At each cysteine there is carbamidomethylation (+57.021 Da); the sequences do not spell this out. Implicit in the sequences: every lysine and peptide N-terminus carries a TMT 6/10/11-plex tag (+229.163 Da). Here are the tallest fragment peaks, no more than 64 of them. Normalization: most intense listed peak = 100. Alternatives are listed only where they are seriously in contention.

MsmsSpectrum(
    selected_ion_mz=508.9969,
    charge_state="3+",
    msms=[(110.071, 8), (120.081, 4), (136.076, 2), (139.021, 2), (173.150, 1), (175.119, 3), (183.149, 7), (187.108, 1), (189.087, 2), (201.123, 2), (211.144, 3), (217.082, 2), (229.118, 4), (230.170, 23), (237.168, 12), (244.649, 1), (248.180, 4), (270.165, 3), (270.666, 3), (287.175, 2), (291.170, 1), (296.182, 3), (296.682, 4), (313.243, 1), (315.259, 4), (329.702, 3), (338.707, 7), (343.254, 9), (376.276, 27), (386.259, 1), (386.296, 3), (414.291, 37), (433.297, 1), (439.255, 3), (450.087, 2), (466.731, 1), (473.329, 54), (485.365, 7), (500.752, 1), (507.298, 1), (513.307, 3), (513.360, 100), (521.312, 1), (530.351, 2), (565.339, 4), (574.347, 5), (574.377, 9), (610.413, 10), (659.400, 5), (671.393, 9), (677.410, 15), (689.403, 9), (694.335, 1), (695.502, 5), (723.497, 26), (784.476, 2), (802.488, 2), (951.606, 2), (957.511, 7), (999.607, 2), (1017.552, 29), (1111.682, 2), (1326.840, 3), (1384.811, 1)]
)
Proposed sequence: LAVPIIDTPK
How sure: 99%
Chemical formula: C66[13C]8H127N13[15N]2O18
Calculated mass: 1523.9693 Da
Precursor error: -0.3 ppm
Bond coverage: 9 of 9
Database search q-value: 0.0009
From protein: Serine protease 27 (PRSS27, Q9BQR3)
Residues the ladder does not order: none
Peak assignments:
183.149: internal-PI-CO
189.087: internal-DT-CO
201.123: internal-ID-CO
211.144: internal-PI
217.082: internal-DT
229.118: internal-ID
230.170: whole tag
237.168: y2^2
315.259: a1
343.254: b1
376.276: y1
386.296: a2
414.291: b2
439.255: internal-PIID
473.329: y2
485.365: a3
513.360: b3
574.377: y3
610.413: b4
671.393: y4-H2O
689.403: y4
695.502: a5
723.497: b5
784.476: y5-H2O
802.488: y5
951.606: b7
1111.682: y8

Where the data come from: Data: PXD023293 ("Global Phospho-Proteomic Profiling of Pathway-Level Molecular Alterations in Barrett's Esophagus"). Sample origin: Homo sapiens. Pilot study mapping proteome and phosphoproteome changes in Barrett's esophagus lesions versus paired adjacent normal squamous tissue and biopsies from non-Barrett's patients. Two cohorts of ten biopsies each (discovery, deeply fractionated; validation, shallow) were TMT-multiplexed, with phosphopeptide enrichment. Sample conditions: material: esophageal biopsy; multiplexed: Barrett's esophagus, paired adjacent normal and non-Barrett's control biopsies. The proteins underwent trypsin digestion. Instrument used: Q Exactive HF-X. Charge deconvolution was applied to those fragments whose charge was readable.